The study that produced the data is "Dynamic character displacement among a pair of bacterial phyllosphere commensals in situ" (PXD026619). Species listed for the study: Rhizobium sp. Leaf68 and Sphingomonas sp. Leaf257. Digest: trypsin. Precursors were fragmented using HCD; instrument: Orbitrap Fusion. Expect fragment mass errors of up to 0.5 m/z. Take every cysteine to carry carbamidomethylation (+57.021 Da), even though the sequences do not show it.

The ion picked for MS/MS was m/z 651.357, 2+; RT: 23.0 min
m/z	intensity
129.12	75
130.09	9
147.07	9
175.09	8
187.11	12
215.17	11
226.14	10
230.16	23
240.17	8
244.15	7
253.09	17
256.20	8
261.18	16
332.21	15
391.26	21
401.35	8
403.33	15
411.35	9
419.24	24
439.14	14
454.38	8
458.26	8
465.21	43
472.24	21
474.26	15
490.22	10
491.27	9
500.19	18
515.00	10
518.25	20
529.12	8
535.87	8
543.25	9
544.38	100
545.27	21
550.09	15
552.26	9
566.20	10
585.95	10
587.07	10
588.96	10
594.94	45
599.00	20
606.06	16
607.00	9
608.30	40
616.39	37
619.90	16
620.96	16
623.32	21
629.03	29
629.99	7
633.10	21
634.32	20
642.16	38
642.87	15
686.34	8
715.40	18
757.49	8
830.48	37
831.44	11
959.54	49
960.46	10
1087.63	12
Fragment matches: 147.07 -> y1, 261.18 -> y2, 332.21 -> y3, 403.33 -> y4, 474.26 -> y5, 545.27 -> y6, 616.39 -> y7, 715.40 -> y8, 830.48 -> y9, 959.54 -> y10, 1087.63 -> y11, 544.38 -> y11 2+, 594.94 -> y12 2+, 215.17 -> b2, 472.24 -> b4, 686.34 -> b6, 757.49 -> b7, 129.12 -> y1-H2O, 244.15 -> y2-NH3, 187.11 -> a2, 642.16 -> precursor-H2O 2+, 831.44 -> y9 iso1, 960.46 -> y10 iso1
Best match: ITKEDVAAAAANK (confident, 99%)
Chemical formula: C55H96N16O20
Calculated mass: 1300.6987 Da
Intensity explained: 50%
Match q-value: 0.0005